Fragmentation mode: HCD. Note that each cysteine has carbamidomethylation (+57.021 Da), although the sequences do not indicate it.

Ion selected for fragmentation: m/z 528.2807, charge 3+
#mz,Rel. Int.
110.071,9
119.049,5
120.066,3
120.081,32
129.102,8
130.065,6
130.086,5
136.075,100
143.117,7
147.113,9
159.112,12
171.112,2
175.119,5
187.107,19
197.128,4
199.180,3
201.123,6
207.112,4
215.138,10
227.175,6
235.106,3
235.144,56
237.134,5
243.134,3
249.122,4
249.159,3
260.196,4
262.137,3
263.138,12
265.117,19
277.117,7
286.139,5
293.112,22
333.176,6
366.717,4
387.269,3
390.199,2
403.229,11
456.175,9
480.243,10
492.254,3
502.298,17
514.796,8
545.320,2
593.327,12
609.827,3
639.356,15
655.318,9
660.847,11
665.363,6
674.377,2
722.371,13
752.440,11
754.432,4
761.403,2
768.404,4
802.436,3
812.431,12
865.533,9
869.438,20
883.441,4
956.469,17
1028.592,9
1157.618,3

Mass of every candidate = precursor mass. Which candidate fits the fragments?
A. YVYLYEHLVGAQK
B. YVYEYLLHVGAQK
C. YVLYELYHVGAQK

Candidate B. Matched b and y ions per candidate: 7 for A, 10 for B and 7 for C.

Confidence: near certain
Labelled peaks: {"110.071": "immonium H", "129.102": "y1-H2O", "130.086": "y1-NH3", "136.075": "immonium Y", "147.113": "y1", "199.180": "LL-CO internal", "227.175": "LL internal", "235.144": "a2", "237.134": "HV internal", "263.138": "b2", "265.117": "YE-CO internal", "293.112": "YE internal", "403.229": "y4", "456.175": "YEY internal", "502.298": "y5", "514.796": "y9++", "639.356": "y6", "660.847": "y11++", "752.440": "y7", "1028.592": "y9", "1157.618": "y10"}